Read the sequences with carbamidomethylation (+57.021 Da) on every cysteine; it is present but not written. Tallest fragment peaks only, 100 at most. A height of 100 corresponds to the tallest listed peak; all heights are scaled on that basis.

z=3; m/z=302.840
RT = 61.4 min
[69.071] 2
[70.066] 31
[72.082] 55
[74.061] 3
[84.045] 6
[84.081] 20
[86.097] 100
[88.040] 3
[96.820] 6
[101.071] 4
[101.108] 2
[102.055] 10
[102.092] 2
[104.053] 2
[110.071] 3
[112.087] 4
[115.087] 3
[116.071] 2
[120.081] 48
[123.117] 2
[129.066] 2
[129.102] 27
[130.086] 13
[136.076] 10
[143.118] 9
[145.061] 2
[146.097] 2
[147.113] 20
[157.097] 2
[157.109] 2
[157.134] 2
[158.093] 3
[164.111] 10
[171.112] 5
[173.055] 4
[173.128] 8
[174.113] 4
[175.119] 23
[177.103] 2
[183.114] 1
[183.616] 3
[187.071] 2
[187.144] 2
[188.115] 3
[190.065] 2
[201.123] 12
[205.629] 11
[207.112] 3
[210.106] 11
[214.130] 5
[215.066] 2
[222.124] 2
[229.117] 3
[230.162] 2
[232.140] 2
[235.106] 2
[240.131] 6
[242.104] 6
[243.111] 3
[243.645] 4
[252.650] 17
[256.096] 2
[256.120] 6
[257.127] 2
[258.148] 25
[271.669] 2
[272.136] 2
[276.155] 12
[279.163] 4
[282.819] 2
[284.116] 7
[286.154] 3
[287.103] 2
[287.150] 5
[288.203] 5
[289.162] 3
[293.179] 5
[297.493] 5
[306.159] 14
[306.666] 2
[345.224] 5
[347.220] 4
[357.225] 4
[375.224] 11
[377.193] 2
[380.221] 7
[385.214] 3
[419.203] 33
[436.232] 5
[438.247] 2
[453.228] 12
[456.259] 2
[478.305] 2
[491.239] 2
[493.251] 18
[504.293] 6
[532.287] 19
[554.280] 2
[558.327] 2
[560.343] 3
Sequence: FRDLVEK - high
Calculated mass: 905.4971 Da
Backbone bonds with an ion: 5 of 6
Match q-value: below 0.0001
Annotated peaks: imm V at 72.082, y1^2 at 74.061, imm E-H2O at 84.045, imm K-NH3 at 84.081, imm L/I at 86.097, imm D at 88.040, imm K at 101.108, imm E at 102.055, imm R-NH3 at 112.087, imm F at 120.081, y1-H2O at 129.102, y1-NH3 at 130.086, y1 at 147.113, y3^2 at 188.115, DL-CO internal at 201.123, b3^2 at 210.106, DL internal at 229.117, y2-H2O at 258.148, RD internal at 272.136, y2 at 276.155, b2-NH3 at 287.150, y3 at 375.224, y6^2 at 380.221, b3 at 419.203, a4 at 504.293, b4 at 532.287

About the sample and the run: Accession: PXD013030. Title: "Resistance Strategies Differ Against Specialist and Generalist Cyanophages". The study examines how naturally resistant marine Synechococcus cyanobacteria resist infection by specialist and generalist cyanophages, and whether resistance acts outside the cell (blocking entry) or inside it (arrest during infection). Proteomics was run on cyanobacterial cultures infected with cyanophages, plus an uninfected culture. The sample: organism: Synechococcus; treatment: uninfected. The protease used was trypsin. The measurements used Q Exactive as the mass spectrometer and HCD for fragmentation.